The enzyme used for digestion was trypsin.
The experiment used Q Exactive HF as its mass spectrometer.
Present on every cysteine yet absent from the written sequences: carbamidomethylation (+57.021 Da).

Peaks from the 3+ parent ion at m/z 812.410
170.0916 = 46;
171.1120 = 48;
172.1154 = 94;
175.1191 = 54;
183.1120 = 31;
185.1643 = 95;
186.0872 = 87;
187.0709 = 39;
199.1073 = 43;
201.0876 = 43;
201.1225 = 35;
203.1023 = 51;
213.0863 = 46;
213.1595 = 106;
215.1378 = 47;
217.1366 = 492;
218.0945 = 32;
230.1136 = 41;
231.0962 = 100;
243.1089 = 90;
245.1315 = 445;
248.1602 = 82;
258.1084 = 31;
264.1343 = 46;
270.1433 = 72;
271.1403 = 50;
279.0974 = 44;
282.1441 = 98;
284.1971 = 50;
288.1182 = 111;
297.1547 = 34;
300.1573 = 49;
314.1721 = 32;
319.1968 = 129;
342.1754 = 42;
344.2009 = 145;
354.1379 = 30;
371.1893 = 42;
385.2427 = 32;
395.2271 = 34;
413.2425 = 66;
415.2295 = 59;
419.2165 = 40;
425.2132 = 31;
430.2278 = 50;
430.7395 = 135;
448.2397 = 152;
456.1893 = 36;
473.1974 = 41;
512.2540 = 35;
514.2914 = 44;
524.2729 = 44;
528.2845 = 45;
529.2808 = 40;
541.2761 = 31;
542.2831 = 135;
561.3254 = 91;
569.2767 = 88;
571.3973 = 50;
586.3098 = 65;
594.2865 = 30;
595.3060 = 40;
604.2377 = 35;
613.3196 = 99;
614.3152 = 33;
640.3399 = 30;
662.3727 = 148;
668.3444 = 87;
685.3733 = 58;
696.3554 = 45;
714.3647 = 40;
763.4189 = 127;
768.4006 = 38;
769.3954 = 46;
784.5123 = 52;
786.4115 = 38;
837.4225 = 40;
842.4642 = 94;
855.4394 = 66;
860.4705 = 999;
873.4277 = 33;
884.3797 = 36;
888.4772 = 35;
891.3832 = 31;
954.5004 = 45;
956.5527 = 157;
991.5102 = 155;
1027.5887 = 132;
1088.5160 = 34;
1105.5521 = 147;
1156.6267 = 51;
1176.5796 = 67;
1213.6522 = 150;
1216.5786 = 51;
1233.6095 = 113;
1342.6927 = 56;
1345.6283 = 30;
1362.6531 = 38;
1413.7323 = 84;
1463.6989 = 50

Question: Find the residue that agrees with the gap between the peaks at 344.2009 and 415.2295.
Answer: Spacing 71.0286 -> alanine (A), residue mass 71.0371.

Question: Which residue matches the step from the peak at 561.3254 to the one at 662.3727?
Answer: Taking the difference yields 101.0473, in agreement with threonine (T), residue mass 101.0477.

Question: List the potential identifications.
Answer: {"MLVANGVTSVTEGANMPTTLEATK": "very high"}

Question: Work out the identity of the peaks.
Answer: 171.1120: internal-VA, 183.1120: internal-VT-H2O, 185.1643: internal-LV-CO, 186.0872: internal-AN, 187.0709: internal-EG, 199.1073: internal-PT, 201.0876: internal-EA, 201.1225: internal-VT, 203.1023: internal-TT, 213.0863: internal-TE-H2O, 213.1595: internal-LV, 215.1378: internal-TL, 217.1366: a2, 231.0962: internal-TE, 243.1089: internal-ANG, 245.1315: b2, 248.1602: y2, 258.1084: internal-EGA, 271.1403: internal-NGV, 282.1441: internal-PTT-H2O, 284.1971: internal-LVA, 288.1182: internal-TEG, 300.1573: internal-PTT, 314.1721: internal-LEA, 319.1968: y3, 342.1754: internal-VANG, 344.2009: b3, 415.2295: b4, 430.2278: y4-H2O, 430.7395: y8^2, 448.2397: y4, 512.2540: b5-NH3, 529.2808: b5, 542.2831: internal-PTTLE, 561.3254: y5, 569.2767: b6-NH3, 586.3098: b6, 613.3196: internal-PTTLEA, 662.3727: y6, 668.3444: b7-NH3, 685.3733: b7, 763.4189: y7, 768.4006: b8-H2O, 769.3954: b8-NH3, 786.4115: b8, 842.4642: y8-H2O, 855.4394: b9-H2O, 860.4705: y8, 954.5004: b10-H2O, 991.5102: y9, 1088.5160: y10-NH3, 1105.5521: y10, 1176.5796: y11, 1216.5786: y12-NH3, 1233.6095: y12, 1345.6283: y13-NH3, 1362.6531: y13, 1463.6989: y14

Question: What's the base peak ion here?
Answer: Identity of m/z 860.4705: y8 - the last 8 residues (PTTLEATK), charge 1+.

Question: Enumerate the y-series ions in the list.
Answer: y2, y3, y4, y5, y6, y7, y8, y9, y10, y11, y12, y13 and y14.

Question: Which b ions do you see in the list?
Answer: b2, b3, b4, b5, b6, b7 and b8.